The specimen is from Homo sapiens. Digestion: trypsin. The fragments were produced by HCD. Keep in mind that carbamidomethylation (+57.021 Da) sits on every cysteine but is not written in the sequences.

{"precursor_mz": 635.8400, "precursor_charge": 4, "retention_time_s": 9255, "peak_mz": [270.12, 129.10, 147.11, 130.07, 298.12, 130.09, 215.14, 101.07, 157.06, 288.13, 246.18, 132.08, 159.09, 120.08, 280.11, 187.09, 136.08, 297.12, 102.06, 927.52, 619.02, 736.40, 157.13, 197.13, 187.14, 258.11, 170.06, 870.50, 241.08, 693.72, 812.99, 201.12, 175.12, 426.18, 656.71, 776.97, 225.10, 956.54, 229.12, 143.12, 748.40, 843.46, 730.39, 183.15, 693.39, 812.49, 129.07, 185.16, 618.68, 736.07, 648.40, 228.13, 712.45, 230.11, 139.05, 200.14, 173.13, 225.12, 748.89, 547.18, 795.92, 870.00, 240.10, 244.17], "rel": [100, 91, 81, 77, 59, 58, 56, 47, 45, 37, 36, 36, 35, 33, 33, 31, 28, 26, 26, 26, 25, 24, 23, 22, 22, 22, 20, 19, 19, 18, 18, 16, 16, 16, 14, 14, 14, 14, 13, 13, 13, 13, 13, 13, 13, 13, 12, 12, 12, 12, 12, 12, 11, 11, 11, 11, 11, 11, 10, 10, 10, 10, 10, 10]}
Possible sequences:
- EWQELDDAEKVQREPLLTLVK via the M+1 peak (prob. 90%)
Modified residues: none; Chemical formula: C113H183N29O37; Matched intensity: 40%; Backbone bonds with an ion: 8 of 20; Order taken from the database: E1-L5, V11-L19
Marked peaks:
147.11 y1
246.18 y2
648.40 y11²⁺
712.45 y12²⁺
776.97 y13²⁺
812.49 y14²⁺
870.00 y15²⁺
927.52 y16²⁺
618.68 y16³⁺
129.10 y1-H2O
130.09 y1-NH3
298.12 b2-H2O
426.18 b3-H2O
102.06 a1
288.13 a2
101.07 imm. Q
159.09 imm. W
619.02 y16³⁺ iso1
812.99 y14²⁺ iso1
870.50 y15²⁺ iso1